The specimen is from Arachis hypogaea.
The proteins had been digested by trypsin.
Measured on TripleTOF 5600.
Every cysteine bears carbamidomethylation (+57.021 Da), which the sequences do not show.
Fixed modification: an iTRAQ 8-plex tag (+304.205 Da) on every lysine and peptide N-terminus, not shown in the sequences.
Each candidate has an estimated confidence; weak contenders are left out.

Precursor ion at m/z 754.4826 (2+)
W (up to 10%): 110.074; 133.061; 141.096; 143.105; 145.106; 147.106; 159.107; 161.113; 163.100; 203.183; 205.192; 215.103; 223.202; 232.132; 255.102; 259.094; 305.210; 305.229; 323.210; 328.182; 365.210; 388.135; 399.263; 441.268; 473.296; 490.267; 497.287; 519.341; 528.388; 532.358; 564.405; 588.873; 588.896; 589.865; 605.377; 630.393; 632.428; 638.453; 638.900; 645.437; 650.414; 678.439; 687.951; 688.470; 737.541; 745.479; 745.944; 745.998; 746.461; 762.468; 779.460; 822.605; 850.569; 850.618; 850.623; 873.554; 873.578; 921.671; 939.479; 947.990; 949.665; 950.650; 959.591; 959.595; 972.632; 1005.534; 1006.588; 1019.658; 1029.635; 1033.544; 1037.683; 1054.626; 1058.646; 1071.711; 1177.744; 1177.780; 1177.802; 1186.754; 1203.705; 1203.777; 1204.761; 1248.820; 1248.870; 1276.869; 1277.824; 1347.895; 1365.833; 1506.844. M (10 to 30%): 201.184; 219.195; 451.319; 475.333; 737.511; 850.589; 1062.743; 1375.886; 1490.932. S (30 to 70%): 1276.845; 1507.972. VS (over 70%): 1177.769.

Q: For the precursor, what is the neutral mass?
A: Multiplying (m/z − 1.00728) by 2 gives a neutral mass of 1506.951 Da.

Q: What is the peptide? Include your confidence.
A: KLVLDVVN
How sure: 99%

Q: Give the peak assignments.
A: 1507.972 parent | 1276.845 b6 | 1375.886 b7 | 737.511 b1 | 1062.743 b4 | 850.589 b2 | 688.470 b7²⁺ | 949.665 b3 | 133.061 y1 | 232.132 y2 | 921.671 a3 | 215.103 y2-NH3 | 1177.780 b5 | 822.605 a2 | 745.479 parent-H2O²⁺ | 441.268 internal-LVLD

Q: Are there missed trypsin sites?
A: Missed after K1; count 1.

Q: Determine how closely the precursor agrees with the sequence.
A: By calculation the m/z is 754.4870, which means an error of -5.9 ppm.

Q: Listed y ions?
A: y1 and y2.

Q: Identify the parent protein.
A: Cytochrome c domain-containing protein (Ahy_A01g004046, A0A445EV57), residues 300 to 307; number of other genes with the same peptide: 2.